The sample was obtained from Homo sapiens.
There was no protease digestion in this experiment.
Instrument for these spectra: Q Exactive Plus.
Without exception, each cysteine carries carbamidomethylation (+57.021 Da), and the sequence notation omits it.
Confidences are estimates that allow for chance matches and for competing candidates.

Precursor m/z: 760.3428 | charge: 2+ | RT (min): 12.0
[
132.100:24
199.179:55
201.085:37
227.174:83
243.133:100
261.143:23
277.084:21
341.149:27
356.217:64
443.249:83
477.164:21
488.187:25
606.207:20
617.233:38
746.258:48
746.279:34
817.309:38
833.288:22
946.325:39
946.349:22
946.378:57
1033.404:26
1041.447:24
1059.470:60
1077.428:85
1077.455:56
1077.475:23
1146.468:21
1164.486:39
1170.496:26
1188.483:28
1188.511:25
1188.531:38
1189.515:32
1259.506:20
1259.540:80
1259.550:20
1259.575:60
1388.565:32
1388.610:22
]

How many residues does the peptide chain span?
It has 14 residues.

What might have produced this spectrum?
  IIESPGGEM[Oxidation]EEAEL | 0.85
  IIESP[Oxidation]GGEMEEAEL | 0.10

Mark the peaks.
132.100 y1
261.143 y2
1077.428 y10
1164.486 y11
227.174 b2
356.217 b3
443.249 b4
1059.470 b10
1188.511 b11
1259.550 b12
1388.610 b13
243.133 y2-18
1146.468 y11-18
1041.447 b10-18
1170.496 b11-18
199.179 a2
201.085 internal-EA
277.084 internal-EM[Oxidation]
477.164 internal-M[Oxidation]EEA
1189.515 b11+i

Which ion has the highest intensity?
m/z 243.133: y2-18, the last 2 residues (EL), charge 1+ after loss of water.